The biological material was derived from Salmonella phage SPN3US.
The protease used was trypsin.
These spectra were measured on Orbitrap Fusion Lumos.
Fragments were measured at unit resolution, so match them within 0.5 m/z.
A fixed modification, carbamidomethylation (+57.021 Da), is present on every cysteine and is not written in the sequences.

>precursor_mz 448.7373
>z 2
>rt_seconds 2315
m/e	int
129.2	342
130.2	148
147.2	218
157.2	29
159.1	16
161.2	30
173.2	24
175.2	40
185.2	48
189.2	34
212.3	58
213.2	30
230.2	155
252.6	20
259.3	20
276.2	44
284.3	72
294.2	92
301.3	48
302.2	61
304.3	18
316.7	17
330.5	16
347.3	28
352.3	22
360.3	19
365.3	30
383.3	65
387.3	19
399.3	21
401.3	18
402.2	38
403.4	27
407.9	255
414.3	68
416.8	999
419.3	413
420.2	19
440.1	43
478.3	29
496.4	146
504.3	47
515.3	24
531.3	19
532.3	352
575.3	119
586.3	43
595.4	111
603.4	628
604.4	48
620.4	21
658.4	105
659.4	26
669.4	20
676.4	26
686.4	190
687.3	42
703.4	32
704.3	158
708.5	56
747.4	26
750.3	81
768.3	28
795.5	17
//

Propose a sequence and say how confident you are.
RFDIAM[Oxidation]K, probability 0.99

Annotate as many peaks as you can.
{"603.4": "b5", "419.3": "b3", "532.3": "b4", "129.2": "a1", "147.2": "y1", "575.3": "y5-H2O or a5", "294.2": "y2", "750.3": "b6", "604.4": "b5 isotope", "504.3": "a4", "586.3": "b5-NH3", "402.2": "b3-NH3", "365.3": "y3", "478.3": "y4", "347.3": "y3-H2O", "515.3": "b4-NH3", "420.2": "b3 isotope", "401.3": "b3-H2O"}